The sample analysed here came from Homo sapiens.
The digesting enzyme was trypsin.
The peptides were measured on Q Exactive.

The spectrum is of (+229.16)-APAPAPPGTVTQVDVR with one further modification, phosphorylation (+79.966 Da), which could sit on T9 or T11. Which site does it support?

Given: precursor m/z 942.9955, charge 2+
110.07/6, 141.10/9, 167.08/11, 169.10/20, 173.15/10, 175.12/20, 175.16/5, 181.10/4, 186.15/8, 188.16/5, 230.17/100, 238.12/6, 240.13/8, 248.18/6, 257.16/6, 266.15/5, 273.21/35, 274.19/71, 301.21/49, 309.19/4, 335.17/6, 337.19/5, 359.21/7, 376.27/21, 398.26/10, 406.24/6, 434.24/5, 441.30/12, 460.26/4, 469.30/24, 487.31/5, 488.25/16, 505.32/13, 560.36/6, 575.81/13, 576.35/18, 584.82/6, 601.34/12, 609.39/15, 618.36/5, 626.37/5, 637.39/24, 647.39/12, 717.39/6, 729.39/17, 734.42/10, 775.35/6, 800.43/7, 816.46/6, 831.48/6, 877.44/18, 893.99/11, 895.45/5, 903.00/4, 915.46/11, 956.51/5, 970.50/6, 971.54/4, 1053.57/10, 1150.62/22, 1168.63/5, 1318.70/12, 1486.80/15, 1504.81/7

Putting the modification on T9 matches y6 at 717.39 and y7 at 816.46; putting it on T11 does not. The site is T9: (+229.16)-APAPAPPGT(+79.97)VTQVDVR.

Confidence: very strong
Assignments: 175.12: y1 +R; 274.19: y2 +V; 717.39: y6; 816.46: y7 +V; 301.21: b1 +(+229.16)-A; 398.26: b2 +P; 469.30: b3 +A; 637.39: b5 +PA; 257.16: y2-NH3; 956.51: y9-H3PO4; 1053.57: y10-H3PO4; 1150.62: y11-H3PO4; 575.81: y11-H3PO4²⁺; 1318.70: y13-H3PO4; 1486.80: y15-H3PO4; 273.21: a1; 441.30: a3; 609.39: a5; 141.10: int PA-CO; 169.10: int PA; 240.13: int APA; 266.15: int PAP; 337.19: int PAPA; 434.24: int PAPAP; 230.17: tag ion